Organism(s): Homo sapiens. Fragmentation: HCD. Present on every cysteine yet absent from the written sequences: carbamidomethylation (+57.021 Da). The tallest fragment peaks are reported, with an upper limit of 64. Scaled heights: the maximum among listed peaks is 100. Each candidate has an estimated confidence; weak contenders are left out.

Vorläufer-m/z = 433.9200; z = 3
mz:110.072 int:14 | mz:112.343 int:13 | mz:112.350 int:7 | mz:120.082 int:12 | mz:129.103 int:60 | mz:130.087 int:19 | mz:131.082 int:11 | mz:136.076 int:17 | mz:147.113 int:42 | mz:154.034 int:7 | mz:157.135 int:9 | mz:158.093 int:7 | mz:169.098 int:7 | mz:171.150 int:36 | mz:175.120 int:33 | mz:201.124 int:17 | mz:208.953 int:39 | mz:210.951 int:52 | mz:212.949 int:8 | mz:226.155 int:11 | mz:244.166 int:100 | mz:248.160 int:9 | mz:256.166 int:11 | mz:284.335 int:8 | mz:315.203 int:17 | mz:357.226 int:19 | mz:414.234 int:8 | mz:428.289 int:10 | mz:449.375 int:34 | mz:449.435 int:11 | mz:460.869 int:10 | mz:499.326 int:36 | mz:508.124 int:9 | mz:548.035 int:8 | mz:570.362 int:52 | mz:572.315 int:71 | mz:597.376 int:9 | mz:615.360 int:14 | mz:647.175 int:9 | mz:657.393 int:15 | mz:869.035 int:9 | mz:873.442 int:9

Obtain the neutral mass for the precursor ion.
Using (m/z − 1.00728) × 3, the mass is 1298.738 Da.

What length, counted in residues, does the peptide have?
Number of residues: 13.

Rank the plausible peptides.
RSITNASAAIAPK
Chance of being right: 0.99

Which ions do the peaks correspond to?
{"147.113": "y(1)", "244.166": "y(2)", "315.203": "y(3)", "428.289": "y(4)", "499.326": "y(5)", "570.362": "y(6)", "657.393": "y(7)", "357.226": "b(3)", "572.315": "b(5)", "129.103": "y(1)-H2O", "130.087": "y(1)-NH3", "226.155": "y(2)-H2O", "169.098": "int. AP", "201.124": "int. SI", "256.166": "int. AAI"}